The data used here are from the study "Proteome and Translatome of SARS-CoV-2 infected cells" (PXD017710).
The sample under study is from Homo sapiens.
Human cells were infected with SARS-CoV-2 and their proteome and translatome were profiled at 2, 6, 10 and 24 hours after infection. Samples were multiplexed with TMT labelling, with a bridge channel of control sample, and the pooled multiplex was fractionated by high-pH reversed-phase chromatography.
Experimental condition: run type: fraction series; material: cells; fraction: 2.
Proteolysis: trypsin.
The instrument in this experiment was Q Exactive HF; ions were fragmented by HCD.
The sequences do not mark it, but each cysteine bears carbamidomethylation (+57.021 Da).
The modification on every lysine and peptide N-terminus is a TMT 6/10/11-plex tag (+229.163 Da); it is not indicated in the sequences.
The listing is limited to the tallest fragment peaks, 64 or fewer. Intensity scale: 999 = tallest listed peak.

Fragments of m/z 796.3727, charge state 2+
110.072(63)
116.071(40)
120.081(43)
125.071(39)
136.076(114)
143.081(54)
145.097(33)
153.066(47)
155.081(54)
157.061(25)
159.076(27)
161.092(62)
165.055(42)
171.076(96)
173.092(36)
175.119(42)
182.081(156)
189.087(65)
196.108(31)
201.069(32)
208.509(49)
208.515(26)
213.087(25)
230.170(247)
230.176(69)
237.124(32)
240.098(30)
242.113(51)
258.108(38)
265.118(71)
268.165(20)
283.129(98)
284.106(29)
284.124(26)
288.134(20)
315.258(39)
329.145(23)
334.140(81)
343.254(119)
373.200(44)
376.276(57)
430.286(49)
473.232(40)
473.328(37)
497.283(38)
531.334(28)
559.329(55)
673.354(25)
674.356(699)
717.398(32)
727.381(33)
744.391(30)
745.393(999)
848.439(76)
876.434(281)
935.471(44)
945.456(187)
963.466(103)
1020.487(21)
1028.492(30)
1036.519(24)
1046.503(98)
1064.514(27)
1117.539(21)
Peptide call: ISEDAMSTASSTY
Chance of being right: 99%
Modified residues: only the fixed ones | Chemical formula: C63[13C]4H107N14[15N]O27S | Calculated mass: 1590.7286 Da | Precursor mass error: +1.4 ppm | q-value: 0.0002 | Protein's organism: Homo sapiens | Stretches of unproven order: A9-S11
Assigned peaks: {"745.393": "b5", "674.356": "b4", "876.434": "b6", "230.170": "cleaved tag", "945.456": "b7-H2O", "182.081": "y1", "343.254": "b1", "136.076": "imm. Y", "963.466": "b7", "283.129": "y2", "1046.503": "b8-H2O", "171.076": "internal ST-H2O", "848.439": "a6", "265.118": "y2-H2O", "189.087": "internal ST", "161.092": "internal ST-CO", "559.329": "b3", "155.081": "internal TA-H2O", "430.286": "b2", "935.471": "a7", "315.258": "a1", "173.092": "internal TA", "145.097": "internal TA-CO", "727.381": "b5-H2O", "717.398": "a5", "531.334": "a3", "1064.514": "b8", "159.076": "internal AS", "1036.519": "a8", "1117.539": "b9-H2O"}